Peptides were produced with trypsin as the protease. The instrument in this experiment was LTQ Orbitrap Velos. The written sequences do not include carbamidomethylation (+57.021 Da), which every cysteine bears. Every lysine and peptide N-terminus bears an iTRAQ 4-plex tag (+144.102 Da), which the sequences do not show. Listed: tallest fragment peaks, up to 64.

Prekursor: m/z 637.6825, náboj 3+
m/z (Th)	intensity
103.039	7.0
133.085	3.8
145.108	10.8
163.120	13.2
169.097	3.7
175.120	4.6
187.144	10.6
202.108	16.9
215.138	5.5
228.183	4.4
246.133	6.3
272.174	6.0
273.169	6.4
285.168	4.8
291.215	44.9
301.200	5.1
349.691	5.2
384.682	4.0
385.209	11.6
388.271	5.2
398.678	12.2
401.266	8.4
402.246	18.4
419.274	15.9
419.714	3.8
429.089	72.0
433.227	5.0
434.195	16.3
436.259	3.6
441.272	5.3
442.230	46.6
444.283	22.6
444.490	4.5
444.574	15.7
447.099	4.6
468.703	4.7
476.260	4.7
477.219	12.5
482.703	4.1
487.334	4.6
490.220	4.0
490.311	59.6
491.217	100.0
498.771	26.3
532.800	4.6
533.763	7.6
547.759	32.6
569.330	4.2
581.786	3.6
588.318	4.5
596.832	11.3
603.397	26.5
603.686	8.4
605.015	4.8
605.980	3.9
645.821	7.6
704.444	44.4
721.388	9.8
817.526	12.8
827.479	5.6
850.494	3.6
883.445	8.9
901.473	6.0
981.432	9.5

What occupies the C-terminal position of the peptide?
That is lysine (K).

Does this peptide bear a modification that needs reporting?
Yes. To report: phosphorylation on S3.

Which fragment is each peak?
145.108,intact tag
187.144,int(LT-CO)
215.138,int(LT)
285.168,b4-H3PO4(2+)
291.215,y1
349.691,b5-H3PO4(2+)
385.209,b6-H3PO4(2+)
398.678,b5(2+)
401.266,y2-H2O
402.246,y2-NH3
419.274,y2
434.195,b6(2+)
441.272,b3-H3PO4
442.230,b7-H3PO4(2+)
482.703,b7-NH3(2+)
490.311,y3
491.217,b7(2+)
498.771,b8-H3PO4(2+)
547.759,b8(2+)
569.330,b4-H3PO4
603.397,y4
645.821,b10-H2O(2+)
704.444,y5
817.526,y6
883.445,b7-H3PO4
981.432,b7

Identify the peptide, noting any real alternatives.
RAS[Phospho]QEANLLTLAQK (confidence 99%)

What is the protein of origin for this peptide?
Mitotic deacetylase-associated SANT domain protein (MIDEAS, Q6PJG2), residues 459 to 472.

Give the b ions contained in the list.
b5, b6, b7 and b8.